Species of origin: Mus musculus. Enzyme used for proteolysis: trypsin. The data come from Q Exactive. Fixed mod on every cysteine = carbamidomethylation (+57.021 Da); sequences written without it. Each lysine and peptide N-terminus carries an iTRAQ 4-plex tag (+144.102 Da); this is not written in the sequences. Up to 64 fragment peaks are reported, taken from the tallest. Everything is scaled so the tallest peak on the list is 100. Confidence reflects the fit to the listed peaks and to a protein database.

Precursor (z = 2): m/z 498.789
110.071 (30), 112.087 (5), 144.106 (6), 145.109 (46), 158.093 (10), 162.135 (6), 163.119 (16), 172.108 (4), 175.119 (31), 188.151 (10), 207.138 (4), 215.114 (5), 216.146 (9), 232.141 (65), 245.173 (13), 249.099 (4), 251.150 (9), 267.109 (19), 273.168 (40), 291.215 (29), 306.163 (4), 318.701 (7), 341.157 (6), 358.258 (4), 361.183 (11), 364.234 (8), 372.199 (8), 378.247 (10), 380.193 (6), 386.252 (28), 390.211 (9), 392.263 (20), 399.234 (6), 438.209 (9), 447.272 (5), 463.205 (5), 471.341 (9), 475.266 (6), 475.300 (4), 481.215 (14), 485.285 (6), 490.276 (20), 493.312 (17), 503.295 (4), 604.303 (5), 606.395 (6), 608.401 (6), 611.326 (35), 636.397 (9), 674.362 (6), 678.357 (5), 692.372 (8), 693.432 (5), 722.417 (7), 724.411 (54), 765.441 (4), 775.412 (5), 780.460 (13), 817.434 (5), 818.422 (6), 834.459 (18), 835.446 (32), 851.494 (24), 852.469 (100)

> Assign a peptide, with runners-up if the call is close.
QLLHEGR
Conf.: fairly high, 90%
Also possible: none

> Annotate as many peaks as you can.
232.141 -> y2, 724.411 -> y6, 145.109 -> intact tag, 273.168 -> b1, 611.326 -> y5, 175.119 -> y1, 110.071 -> imm H, 386.252 -> b2, 490.276 -> parent-NH3^2+, 267.109 -> int(HE), 481.215 -> y4-NH3, 245.173 -> a1, 361.183 -> y3, 158.093 -> y1-NH3, 471.341 -> a3, 251.150 -> int(LH), 636.397 -> b4, 364.234 -> int(LLH), 318.701 -> b4^2+, 608.401 -> a4, 380.193 -> int(LHE), 215.114 -> y2-NH3, 112.087 -> imm R-NH3, 249.099 -> int(HE-H2O), 306.163 -> y5^2+, 765.441 -> b5, 358.258 -> a2

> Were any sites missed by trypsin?
The peptide contains none.

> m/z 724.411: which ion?
m/z 724.411 represents y6, namely the last 6 residues (LLHEGR), charge 1+.

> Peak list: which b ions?
b1, b2, b4 and b5.

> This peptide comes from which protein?
Epididymis-specific alpha-mannosidase (Man2b2, O54782), residues 98 to 104.